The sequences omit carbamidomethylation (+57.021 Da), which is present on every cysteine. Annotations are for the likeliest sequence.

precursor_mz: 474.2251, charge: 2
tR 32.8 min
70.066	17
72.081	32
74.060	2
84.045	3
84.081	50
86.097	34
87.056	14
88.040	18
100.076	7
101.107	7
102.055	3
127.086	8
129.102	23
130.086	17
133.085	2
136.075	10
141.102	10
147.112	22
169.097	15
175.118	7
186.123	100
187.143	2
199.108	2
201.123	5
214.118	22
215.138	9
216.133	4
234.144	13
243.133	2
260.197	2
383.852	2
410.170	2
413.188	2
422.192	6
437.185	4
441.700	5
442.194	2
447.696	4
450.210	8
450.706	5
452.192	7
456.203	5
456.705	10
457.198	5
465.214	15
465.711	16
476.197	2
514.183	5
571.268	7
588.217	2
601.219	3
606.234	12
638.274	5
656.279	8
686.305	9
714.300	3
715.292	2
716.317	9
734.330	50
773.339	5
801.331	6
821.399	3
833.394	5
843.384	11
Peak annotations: 186.123 -> a2, 734.330 -> y6, 84.081 -> immonium K-NH3, 86.097 -> immonium L/I, 72.081 -> immonium V, 129.102 -> y1-H2O, 214.118 -> b2, 147.112 -> y1, 130.086 -> y1-NH3, 465.711 -> precursor-NH3++, 465.214 -> precursor-H2O++, 87.056 -> a1, 234.144 -> y2, 136.075 -> immonium Y, 686.305 -> a6, 716.317 -> y6-H2O, 101.107 -> immonium K, 571.268 -> y5, 801.331 -> b7, 514.183 -> b4, 773.339 -> a7, 833.394 -> y7, 201.123 -> int. SI, 216.133 -> y2-H2O, 601.219 -> b5, 714.300 -> b6
Candidate: NVYDSISK + a sodium ion in place of a proton (+21.982 Da) (site open) (probable, 90%)
Observed mass: 946.436 Da

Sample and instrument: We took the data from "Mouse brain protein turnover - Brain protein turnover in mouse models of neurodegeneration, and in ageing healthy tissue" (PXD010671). The sample comes from Mus musculus. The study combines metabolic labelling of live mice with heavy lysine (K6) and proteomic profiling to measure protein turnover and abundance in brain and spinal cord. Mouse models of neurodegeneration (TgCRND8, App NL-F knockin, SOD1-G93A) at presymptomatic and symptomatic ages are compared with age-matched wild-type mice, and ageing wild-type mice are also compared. The sample: medium: heavy lysine (13C6-lysine) diet. Enzyme used for proteolysis: trypsin. Setup: Q Exactive, HCD.